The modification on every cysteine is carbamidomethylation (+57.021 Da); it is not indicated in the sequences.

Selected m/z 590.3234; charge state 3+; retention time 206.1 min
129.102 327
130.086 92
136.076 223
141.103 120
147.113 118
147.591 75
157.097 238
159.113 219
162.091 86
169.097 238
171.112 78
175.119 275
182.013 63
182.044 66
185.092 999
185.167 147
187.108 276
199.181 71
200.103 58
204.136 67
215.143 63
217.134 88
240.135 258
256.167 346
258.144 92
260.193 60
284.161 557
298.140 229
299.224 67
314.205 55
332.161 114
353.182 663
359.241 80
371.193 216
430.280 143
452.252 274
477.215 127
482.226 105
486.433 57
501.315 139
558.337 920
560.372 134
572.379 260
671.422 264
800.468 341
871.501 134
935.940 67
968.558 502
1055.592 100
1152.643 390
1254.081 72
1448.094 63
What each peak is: 141.10 internal PA-CO; 157.10 a2+; 159.11 internal VS-CO; 169.10 internal PA; 171.11 internal AV; 175.12 y1+; 185.09 b2+; 187.11 internal VS; 200.10 internal GAA; 240.14 internal AVS-H2O; 256.17 a3+; 258.14 internal AVS; 284.16 b3+; 298.14 internal PAE; 332.16 internal FPS; 353.18 b4-H2O+; 359.24 y3+; 371.19 b4+; 430.28 y4+; 452.25 b5-H2O+; 482.23 internal PSPAE; 501.32 y5+; 558.34 y6+; 671.42 y7+; 800.47 y8+; 871.50 y9+; 968.56 y10+; 1055.59 y11+; 1152.64 y12+
ID: (+42.01)-AAVSVFPSPAELGAALAR, firm, 99%
Precursor mass error: -2.0 ppm
Intensity explained: 77%
Cleavages seen: 14 of 17
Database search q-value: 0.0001
Measured neutral mass: 1767.948 Da

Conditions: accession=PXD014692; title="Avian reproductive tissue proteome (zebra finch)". The sample originates from Taeniopygia guttata. Sample details: run type: fraction series; extract: RIPA buffer protein extract, SDS-PAGE in-gel tryptic digest. Digest: trypsin. The instrument was Q Exactive, and the fragmentation method was HCD.